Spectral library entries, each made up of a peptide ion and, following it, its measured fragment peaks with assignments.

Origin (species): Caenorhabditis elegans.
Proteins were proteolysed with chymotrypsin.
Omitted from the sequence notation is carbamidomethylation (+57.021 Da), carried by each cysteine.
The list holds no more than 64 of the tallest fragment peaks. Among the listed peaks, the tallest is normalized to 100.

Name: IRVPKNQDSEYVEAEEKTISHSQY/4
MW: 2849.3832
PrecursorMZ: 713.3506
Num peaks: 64
173.1286 15
187.1444 21
200.1396 14
215.1396 24
216.0982 33
226.1552 22
235.1444 14
240.1344 16
253.1661 24 b2-17
263.1393 17
270.1927 18 b2
292.1300 22 y2-18
299.2074 18
341.2676 17 a3
346.2184 15 b6-17^2+
354.7304 15 b6^2+
364.1877 23
369.2618 40 b3
380.1471 18 y3-17
418.7579 16 b7^2+
476.2734 23 b8^2+
483.3409 13
497.7798 17
511.2776 27 b9-17^2+
526.2629 15
573.2953 15
575.8001 19 b10-17^2+
581.3053 27
584.3100 25 b10^2+
590.3102 21
594.4103 32 b5
607.3153 19
621.2643 26 y5
631.5689 17
633.8506 26
643.3347 14
651.8445 33
668.3365 15
685.4190 24
715.3792 21 b12^2+
815.4161 17 b14^2+
835.3989 32 y7
879.9396 28 b15^2+
884.4864 17
944.4626 16 b16^2+
965.4875 13
1022.5486 68
1082.5702 22
1092.5387 17 y9
1093.5846 62
1162.6075 100
1180.6183 97
1195.6511 14
1221.5819 14 y10
1226.5951 15
1247.6946 17
1275.6949 30
1293.7086 14
1296.7046 15
1312.6698 19 b11-18
1330.6814 32 b11
1401.7607 14
1558.7908 25 b13
1857.8470 55
Reliability: 0.99